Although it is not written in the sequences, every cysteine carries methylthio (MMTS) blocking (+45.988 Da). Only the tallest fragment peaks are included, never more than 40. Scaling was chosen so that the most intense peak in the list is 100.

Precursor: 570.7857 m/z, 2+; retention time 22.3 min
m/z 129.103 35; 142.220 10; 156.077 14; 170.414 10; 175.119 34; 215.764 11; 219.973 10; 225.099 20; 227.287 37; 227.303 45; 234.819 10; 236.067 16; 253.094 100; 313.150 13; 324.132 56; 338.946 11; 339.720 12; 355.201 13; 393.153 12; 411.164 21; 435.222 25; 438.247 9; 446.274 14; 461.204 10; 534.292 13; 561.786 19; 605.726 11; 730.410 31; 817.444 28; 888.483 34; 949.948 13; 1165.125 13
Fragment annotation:
253.094 → b(2)
324.132 → b(3)
129.103 → y(1)-H2O
888.483 → y(9)
730.410 → y(7)
817.444 → y(8)
435.222 → y(4)
411.164 → b(4)
225.099 → a(2)
561.786 → precursor-H2O^2
355.201 → int ASPV
534.292 → y(5)
393.153 → b(4)-H2O
Top hit: DHASPVVSSNK - firm, 99%
PTMs: none
Calculated monoisotopic mass: 1139.5571 Da
Precursor mass error: -0.2 ppm
Matched intensity: 57%
Precursor neutral mass: 1139.557 Da
Residues whose order the peaks leave open: D1-H2, P5-V6, S8-K11

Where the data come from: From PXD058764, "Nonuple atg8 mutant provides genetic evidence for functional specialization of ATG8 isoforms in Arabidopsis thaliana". Material from Arabidopsis thaliana was analysed. Conditions of this sample: strain: Col-0; material: seedlings, 7-day-old; extract: streptavidin pull-down of biotinylated proteins, on-bead trypsin digest. Enzyme used for proteolysis: trypsin. Fragmentation by HCD; spectra measured on Orbitrap Exploris 480.